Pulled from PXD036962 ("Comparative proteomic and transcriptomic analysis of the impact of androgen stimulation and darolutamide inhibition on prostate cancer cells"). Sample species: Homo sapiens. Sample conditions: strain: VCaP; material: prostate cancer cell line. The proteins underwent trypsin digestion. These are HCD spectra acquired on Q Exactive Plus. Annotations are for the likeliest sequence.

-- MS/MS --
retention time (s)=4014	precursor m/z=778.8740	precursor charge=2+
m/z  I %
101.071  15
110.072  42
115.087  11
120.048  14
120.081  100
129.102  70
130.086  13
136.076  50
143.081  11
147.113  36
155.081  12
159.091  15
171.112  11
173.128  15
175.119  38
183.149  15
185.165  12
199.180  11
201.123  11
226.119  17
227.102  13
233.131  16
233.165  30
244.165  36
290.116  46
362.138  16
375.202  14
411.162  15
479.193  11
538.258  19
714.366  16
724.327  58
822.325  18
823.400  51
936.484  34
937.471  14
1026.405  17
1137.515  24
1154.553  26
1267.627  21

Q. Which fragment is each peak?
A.
175.12 y1 +R
375.20 y3 +AE
538.26 y4 +Y
724.33 y6 +GE
823.40 y7 +V
936.48 y8 +I
1154.55 y9 +W[Dioxidation]
1267.63 y10 +I
143.08 b2 +AA
290.12 b3 +M[Oxidation]
1137.52 y9-NH3
226.12 b3-CH4SO
115.09 a2
479.19 M[Oxidation]IW[Dioxidation] internal
136.08 immonium Y
159.09 immonium W

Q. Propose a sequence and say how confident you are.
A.
1. AAM[Oxidation]IW[Dioxidation]IVGEYAER	0.90